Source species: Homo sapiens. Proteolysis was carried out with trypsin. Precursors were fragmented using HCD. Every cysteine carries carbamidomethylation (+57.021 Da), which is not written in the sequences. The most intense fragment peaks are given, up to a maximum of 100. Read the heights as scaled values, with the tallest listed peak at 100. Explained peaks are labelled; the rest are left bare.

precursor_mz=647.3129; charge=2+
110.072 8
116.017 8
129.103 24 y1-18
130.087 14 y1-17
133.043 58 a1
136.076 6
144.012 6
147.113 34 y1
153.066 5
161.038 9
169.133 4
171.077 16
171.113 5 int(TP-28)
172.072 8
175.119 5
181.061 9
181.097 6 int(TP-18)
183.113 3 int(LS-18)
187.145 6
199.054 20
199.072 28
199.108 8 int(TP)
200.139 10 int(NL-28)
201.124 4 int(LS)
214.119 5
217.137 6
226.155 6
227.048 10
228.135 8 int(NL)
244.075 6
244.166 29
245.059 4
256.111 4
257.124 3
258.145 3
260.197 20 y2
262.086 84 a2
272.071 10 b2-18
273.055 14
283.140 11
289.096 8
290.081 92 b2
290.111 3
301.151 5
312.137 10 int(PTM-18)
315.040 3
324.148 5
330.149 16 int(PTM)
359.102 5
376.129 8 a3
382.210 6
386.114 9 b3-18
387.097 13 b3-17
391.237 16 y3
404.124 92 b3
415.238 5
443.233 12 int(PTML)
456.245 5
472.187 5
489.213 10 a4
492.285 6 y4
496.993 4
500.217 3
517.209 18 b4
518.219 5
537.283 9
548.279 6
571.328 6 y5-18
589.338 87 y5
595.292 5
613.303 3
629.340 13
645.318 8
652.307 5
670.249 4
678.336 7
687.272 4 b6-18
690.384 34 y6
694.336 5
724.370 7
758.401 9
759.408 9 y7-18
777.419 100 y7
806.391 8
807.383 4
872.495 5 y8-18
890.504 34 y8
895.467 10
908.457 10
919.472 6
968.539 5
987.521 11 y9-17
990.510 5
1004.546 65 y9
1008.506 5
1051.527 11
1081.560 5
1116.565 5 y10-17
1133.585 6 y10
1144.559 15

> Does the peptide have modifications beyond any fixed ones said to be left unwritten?
None.

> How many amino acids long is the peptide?
The peptide is 11 residues long.

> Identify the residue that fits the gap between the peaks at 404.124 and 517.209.
It works out to 113.085, which fits leucine or isoleucine (L/I) (residue mass 113.084).

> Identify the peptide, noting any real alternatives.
{"CENLSTPTMLK": 0.99}

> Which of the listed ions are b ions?
b2, b3 and b4.

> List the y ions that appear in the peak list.
y1, y2, y3, y4, y5, y6, y7, y8, y9 and y10.

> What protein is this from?
Huntingtin (HTT, P42858), residues 1961 to 1971.